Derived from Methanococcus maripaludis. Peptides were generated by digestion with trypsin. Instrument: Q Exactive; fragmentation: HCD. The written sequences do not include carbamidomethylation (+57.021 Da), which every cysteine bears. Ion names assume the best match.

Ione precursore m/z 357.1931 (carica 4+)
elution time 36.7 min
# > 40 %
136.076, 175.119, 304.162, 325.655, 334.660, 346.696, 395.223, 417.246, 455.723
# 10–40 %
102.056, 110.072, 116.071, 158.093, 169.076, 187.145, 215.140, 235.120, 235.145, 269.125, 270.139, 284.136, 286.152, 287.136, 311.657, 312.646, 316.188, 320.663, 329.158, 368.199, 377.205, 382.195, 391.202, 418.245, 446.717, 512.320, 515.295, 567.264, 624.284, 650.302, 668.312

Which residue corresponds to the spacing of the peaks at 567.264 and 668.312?
They sit 101.048 apart, and that matches threonine (T) (residue mass 101.048).

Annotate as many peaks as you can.
| m/z | ion |
|---|---|
| 175.12 | y1 |
| 304.16 | y2 |
| 417.25 | y3 |
| 329.16 | b3 |
| 567.26 | b5 |
| 284.14 | b5++ |
| 668.31 | b6 |
| 334.66 | b6++ |
| 391.20 | b7++ |
| 455.72 | b8++ |
| 158.09 | y1-NH3 |
| 286.15 | y2-H2O |
| 287.14 | y2-NH3 |
| 650.30 | b6-H2O |
| 325.66 | b6-H2O++ |
| 382.20 | b7-H2O++ |
| 446.72 | b8-H2O++ |
| 187.15 | int(TI-CO) |
| 215.14 | int(TI) |
| 102.06 | imm. E |
| 110.07 | imm. H |

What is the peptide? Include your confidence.
RGDTHTIEVLER
Match confidence: very high, 99%

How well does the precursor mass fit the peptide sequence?
Calculated m/z: 357.1916; error: +4.3 ppm.

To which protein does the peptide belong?
DNA topoisomerase I (HNP87_001075, A0A2L1CAL8), residues 128 to 139.